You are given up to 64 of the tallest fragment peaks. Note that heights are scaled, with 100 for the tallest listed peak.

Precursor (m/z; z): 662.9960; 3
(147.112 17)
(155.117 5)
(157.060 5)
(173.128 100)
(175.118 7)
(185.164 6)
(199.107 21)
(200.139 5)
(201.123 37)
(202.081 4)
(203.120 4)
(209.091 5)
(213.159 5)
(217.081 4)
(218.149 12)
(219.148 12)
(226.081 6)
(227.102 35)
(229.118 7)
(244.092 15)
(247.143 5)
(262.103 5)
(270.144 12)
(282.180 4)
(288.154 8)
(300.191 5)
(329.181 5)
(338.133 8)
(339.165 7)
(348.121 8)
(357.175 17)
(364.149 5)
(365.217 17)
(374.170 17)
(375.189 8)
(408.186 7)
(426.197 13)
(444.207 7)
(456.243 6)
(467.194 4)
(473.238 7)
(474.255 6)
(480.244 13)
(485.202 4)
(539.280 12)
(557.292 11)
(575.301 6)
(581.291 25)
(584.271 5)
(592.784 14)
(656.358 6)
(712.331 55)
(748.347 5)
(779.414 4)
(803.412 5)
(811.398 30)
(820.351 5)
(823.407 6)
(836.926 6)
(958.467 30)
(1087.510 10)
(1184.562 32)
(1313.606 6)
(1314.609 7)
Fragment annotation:
173.13	a2+
712.33	y6+
201.12	b2+
227.10	internal EP
1184.56	y10+
811.40	y7+
958.47	y8+
581.29	y5+
199.11	internal EP-CO
365.22	y3+
147.11	y1+
374.17	internal PEF
357.18	b4-H2O+
244.09	internal SSS-H2O
592.78	y10++
480.24	y4+
270.14	b3-H2O+
218.15	y2+
219.15	internal FV-CO
557.29	b6-H2O+
1087.51	y9+
348.12	internal MTD
288.15	b3+
375.19	b4+
444.21	b5-H2O+
229.12	internal VE
473.24	internal PEFV
1314.61	y11+ isotope
656.36	b7-H2O+
185.16	internal LV-CO
1313.61	y11+
575.30	b6+
213.16	internal LV
262.10	internal SSS
364.15	internal TDF
209.09	internal EP-H2O
247.14	internal FV
200.14	y2-H2O+
803.41	b8+
300.19	internal SLV
584.27	y10-NH3++
217.08	internal TD
282.18	internal SLV-H2O
Suggested sequence: SISSSLVEPEFVMTDFAK [99%]
Molecular formula: C89H139N19O30S
Calculated monoisotopic mass: 1985.9656 Da
Share of listed intensity explained: 84%
Backbone bonds with an ion: 15 of 17
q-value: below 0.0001
Order taken from the database: S1-I2, S5-L6

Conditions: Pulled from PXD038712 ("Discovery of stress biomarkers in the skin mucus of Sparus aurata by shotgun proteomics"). In terms of species, the sample is from Sparus aurata. The sample: material: skin mucus; treatment: hypoxia. enzyme=trypsin. Tandem mass spectra were obtained on Q Exactive.